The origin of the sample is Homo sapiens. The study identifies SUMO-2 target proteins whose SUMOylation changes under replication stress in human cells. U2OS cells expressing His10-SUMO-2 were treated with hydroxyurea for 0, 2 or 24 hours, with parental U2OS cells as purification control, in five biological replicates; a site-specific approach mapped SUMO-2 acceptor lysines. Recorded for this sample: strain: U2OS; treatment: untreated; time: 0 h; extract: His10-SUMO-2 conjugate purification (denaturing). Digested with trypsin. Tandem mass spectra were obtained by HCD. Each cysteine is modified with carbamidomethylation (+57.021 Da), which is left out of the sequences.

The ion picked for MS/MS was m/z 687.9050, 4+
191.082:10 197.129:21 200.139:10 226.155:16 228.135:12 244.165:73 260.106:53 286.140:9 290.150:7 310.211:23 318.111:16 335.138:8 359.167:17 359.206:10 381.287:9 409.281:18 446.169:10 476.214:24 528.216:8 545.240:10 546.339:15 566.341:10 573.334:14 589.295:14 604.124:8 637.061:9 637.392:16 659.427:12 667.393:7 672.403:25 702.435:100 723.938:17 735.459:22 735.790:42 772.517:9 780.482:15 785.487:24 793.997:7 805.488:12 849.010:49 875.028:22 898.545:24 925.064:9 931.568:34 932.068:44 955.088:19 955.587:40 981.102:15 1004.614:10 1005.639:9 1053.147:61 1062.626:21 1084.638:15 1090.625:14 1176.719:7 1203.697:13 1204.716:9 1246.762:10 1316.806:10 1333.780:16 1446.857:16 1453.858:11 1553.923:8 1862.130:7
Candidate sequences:
1. GEMQVVPVLVHLLSAISSVRLYIPK (firm, 99%)
Modifications: none | Formula: C127H214N32O33S | Calculated mass: 2747.5772 Da | Error: +5.0 ppm | Share of listed intensity explained: 65% | Backbone bonds with an ion: 14 of 24 | Protein match: Exosome RNA helicase MTR4 (MTREX, P42285) | Taxon: Homo sapiens | Residues whose order the peaks leave open: G1-M3, A15-I16, S17-I23, P24-K25
Peak assignments: [(197.129, "internal VP"), (200.139, "internal QV-CO"), (226.155, "y2-H2O"), (228.135, "internal QV"), (244.165, "y2"), (260.106, "internal MQ"), (310.211, "internal PVL"), (318.111, "b3"), (409.281, "internal VPVL"), (446.169, "b4"), (528.216, "b5-NH3"), (545.240, "b5"), (546.339, "internal RLYI"), (566.341, "y15+++"), (637.061, "y17+++"), (637.392, "y17+++ 13C"), (659.427, "internal PVLVHL"), (667.393, "y12++"), (702.435, "y19+++"), (723.938, "y13++"), (735.459, "y20+++"), (735.790, "y20+++ 13C"), (780.482, "y14++"), (849.010, "y15++"), (898.545, "y16++"), (955.088, "y17++"), (955.587, "y17++ 13C"), (1004.614, "y18++"), (1053.147, "y19++"), (1062.626, "y9"), (1246.762, "y11"), (1333.780, "y12"), (1446.857, "y13")]